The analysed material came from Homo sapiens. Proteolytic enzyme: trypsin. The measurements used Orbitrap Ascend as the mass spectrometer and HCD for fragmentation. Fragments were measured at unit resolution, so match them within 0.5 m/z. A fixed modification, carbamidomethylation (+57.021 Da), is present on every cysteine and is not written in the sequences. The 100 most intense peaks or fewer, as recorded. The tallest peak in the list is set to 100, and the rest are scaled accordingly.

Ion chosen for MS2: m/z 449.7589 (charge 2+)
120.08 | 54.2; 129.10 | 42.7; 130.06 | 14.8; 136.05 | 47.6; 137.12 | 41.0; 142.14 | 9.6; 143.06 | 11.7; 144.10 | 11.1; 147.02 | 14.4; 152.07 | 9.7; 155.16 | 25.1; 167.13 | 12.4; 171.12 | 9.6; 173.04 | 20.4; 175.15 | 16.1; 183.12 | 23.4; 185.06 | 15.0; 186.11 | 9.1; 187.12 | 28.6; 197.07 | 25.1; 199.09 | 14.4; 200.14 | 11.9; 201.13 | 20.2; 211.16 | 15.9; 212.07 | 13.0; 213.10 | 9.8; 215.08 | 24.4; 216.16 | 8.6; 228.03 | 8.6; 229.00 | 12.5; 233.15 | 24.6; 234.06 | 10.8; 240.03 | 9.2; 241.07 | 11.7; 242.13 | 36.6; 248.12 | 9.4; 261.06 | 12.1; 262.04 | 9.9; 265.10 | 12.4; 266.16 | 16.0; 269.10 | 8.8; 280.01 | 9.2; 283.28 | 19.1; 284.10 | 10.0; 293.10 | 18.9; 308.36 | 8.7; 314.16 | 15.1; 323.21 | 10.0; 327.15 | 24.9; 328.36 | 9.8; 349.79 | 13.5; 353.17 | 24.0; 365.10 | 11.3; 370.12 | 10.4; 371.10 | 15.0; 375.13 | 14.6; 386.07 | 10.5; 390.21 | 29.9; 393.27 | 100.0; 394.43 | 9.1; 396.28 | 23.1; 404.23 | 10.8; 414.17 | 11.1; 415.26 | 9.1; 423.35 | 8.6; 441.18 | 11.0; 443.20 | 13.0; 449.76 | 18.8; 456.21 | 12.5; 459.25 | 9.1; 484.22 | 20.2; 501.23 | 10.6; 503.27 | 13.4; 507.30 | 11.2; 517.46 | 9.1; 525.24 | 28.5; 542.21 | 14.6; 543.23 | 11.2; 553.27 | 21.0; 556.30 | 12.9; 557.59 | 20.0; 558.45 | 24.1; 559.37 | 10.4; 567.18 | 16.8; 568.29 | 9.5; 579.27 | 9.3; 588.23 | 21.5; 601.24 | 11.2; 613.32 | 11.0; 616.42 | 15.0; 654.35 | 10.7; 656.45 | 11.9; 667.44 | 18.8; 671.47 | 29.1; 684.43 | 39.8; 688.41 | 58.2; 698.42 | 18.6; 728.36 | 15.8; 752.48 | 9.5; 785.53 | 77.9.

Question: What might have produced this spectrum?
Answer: LPYELQK[+8.0142]
Match probability: 99%
Lower-ranked matches: -

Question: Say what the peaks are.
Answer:
Imm-Y 136.05
y(1) 155.16
a(2) 183.12
b(2) 211.16
y(2)-NH3 266.16
y(2) 283.28
y(6) 2+ 393.27
y(3) 396.28
b(4) 503.27
y(4) 525.24
b(5) 616.42
y(5) 688.41
y(6) 785.53

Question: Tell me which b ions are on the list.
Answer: b2, b4 and b5.

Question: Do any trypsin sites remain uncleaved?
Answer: No missed cleavages.

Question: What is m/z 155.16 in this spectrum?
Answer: The peak at m/z 155.16 is assigned to y(1), which represents the last residue (K), charge 1+.

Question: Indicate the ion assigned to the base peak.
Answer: The peak at m/z 393.27 is assigned to y(6) 2+, which represents the last 6 residues (PYELQK), charge 2+.